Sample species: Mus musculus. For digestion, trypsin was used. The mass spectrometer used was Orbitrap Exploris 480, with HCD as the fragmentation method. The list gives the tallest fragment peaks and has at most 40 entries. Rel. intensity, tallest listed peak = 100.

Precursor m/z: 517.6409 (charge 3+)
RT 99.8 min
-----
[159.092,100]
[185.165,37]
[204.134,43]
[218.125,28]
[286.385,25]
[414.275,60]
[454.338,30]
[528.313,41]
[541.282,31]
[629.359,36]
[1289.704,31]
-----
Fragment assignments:
159.092: W immonium
185.165: a2
204.134: y2
414.275: y4
454.338: b4
528.313: y5
629.359: y6
Peptide call: VLKIPANWTNPLGK - 90%
Calculated mass: 1549.8980 Da | Error: +1.8 ppm | Cleavages seen: 5 of 13 | Order taken from the database: V1-I4, P5-W8, P11-L12, G13-K14